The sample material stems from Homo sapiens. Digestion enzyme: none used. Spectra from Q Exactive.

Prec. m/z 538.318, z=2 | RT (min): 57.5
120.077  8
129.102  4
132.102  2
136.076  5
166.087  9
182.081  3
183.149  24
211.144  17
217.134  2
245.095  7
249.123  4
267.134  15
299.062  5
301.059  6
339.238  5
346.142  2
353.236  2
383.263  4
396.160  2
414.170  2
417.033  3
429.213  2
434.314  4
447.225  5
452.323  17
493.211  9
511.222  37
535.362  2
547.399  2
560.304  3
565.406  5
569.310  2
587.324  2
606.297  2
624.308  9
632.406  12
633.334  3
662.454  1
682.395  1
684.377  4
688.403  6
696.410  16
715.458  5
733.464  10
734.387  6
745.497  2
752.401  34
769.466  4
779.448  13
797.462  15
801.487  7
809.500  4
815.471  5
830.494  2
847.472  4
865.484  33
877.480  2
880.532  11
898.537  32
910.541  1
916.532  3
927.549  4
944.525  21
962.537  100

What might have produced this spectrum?
IPIKLPM[+15.9949]TF
Confidence: firm, 99%
Other contenders: -

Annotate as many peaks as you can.
962.537  y_8
511.222  y_4
752.401  y_6
865.484  y_7
898.537  y_8-64
183.149  a_2
944.525  y_8-18
452.323  b_4
211.144  b_2
696.410  int(PIKLPM[+15.9949])
267.134  y_2
493.211  y_4-18
624.308  y_5
166.087  y_1
801.487  y_7-64
245.095  int(PM[+15.9949])
688.403  y_6-64
734.387  y_6-18
339.238  int(PIK)
565.406  b_5
447.225  y_4-64
847.472  y_7-18
809.500  b_7
249.123  y_2-18
434.314  b_4-18
560.304  y_5-64
346.142  int(PM[+15.9949]T)
547.399  b_5-18
396.160  y_3-18
606.297  y_5-18
414.170  y_3
745.497  b_7-64
662.454  b_6
910.541  b_8

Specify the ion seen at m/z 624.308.
The m/z 624.308 peak is y_5, meaning the last 5 residues (LPMTF), charge 1+.

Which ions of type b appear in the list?
b2, b4, b5, b6, b7 and b8.

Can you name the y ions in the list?
y1, y2, y3, y4, y5, y6, y7 and y8.